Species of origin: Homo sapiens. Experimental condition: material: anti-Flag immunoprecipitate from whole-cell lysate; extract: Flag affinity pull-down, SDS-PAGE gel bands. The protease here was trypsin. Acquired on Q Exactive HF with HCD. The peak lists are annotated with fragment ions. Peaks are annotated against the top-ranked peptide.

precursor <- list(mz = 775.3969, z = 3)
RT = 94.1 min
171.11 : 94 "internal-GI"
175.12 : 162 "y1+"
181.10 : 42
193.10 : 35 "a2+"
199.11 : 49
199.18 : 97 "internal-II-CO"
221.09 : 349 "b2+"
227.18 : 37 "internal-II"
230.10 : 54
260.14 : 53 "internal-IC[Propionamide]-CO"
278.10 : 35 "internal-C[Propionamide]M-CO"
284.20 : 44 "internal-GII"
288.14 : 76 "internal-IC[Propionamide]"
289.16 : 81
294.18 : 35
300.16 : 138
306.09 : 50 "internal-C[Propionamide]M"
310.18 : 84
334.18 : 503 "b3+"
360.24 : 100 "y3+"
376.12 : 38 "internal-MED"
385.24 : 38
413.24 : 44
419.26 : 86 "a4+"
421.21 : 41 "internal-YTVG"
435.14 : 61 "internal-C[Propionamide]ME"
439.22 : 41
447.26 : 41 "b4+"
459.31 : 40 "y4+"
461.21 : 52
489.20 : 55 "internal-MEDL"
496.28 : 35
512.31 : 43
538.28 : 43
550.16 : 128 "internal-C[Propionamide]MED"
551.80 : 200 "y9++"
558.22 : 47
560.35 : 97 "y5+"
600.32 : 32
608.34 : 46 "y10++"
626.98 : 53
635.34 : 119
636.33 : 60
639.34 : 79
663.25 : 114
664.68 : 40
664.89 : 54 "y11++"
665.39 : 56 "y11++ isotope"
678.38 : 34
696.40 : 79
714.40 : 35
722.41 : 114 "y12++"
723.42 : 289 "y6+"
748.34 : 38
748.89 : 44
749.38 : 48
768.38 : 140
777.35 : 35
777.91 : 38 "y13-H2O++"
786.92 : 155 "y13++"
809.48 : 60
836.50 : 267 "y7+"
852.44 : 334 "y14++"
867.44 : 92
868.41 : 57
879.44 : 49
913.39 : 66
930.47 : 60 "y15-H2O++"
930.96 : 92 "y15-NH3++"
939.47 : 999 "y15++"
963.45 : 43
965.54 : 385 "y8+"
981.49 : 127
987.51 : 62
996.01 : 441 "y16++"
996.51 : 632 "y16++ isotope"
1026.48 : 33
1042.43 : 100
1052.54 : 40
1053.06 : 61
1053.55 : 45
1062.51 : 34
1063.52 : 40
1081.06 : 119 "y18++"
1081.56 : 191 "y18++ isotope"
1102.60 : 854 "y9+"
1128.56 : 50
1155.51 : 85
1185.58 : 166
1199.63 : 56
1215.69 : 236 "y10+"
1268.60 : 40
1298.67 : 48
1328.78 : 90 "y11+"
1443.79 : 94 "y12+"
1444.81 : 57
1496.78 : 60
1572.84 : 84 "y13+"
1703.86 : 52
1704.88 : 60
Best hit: YGIIC[Propionamide]MEDLIHEIYTVGKR, 0.90
Modifications: propionamide on C5 | Monoisotopic mass: 2323.1705 Da | Precursor error: -0.7 ppm | Bond coverage: 17 of 18 | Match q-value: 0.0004 | Source protein: Large ribosomal subunit protein uL30 (RPL7, P18124) | Protein positions: 182-200 | Taxon: Homo sapiens | Residues the ladder does not order: G17-K18